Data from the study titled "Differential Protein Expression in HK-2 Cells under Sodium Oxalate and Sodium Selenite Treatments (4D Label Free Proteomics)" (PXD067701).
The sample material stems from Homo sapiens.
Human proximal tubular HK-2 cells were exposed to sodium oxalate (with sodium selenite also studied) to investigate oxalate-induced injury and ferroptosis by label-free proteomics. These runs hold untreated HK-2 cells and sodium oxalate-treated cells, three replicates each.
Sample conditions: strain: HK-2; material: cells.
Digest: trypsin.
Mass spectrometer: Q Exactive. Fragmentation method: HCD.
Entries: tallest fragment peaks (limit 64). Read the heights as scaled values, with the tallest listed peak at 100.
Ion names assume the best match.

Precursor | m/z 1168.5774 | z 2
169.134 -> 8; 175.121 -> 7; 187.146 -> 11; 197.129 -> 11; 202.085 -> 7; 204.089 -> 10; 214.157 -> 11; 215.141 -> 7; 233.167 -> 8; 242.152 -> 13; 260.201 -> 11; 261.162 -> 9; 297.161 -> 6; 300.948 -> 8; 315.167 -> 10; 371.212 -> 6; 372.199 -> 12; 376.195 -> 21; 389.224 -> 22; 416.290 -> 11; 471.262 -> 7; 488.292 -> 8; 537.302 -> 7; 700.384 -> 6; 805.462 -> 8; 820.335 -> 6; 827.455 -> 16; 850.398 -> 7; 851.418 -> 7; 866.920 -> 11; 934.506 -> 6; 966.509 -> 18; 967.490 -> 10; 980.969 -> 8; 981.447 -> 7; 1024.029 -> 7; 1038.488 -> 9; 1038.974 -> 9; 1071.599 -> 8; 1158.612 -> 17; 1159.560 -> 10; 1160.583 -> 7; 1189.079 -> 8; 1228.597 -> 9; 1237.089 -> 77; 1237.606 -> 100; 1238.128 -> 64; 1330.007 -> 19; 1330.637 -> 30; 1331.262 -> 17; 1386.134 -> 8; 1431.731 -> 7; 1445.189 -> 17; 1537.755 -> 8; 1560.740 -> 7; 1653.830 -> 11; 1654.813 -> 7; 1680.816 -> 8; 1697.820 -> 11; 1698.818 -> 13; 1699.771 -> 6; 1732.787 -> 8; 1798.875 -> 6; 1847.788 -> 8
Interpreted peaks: 260.201 = y2 +LK, 416.290 = y4 +GV, 1071.599 = y9, 1158.612 = y10 +S, 1431.731 = y12 +C[Carbamidomethyl]L, 1732.787 = y15 +GDE, 866.920 = y15++, 980.969 = y17++ +LD, 1038.488 = y18++ +D, 261.162 = b2 +IF, 376.195 = b3 +D, 1038.974 = b18++, 471.262 = b4-H2O, 233.167 = a2, 1159.560 = p-H2O++
Putative peptide: IFDLDGDEC[Carbamidomethyl]LSHEEFLGVLK (fairly confident, 90%)
PTMs: carbamidomethylation on C9
Calculated mass: 2335.1042 Da
Precursor mass error: +15.4 ppm
Cleavages seen: 8 of 19
From protein: Calcium uptake protein 2, mitochondrial (MICU2, Q8IYU8)